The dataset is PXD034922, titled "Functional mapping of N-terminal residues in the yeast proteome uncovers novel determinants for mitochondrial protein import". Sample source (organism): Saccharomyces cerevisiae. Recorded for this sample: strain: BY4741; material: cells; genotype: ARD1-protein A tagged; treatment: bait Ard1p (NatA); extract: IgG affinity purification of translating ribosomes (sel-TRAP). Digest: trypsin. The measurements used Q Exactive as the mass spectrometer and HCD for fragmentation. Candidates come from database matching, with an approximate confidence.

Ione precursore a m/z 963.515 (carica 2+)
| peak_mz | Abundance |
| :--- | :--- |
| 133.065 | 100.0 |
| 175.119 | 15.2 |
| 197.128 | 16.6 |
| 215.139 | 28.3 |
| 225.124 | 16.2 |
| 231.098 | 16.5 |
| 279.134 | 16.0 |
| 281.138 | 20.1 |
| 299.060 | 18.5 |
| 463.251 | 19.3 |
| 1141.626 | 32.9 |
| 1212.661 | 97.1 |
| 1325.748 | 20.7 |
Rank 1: ELETQIASFAFLINTTK [90%]
PTMs: none
Theoretical neutral mass: 1925.0146 Da
Matched intensity: 55%
Bonds covered: 4 of 16
Protein: Nucleolar complex protein 2 (NOC2, P39744)
Protein positions: 331-347
Taxon: Saccharomyces cerevisiae
Observed mass: 1925.015 Da
Order taken from the database: E1-Q5, S8-I13, N14-K17
Ions assigned:
- 215.139: a(2)
- 225.124: b(2)-H2O
- 231.098: int. ET
- 463.251: y(4)
- 1141.626: y(10)
- 1212.661: y(11)
- 1325.748: y(12)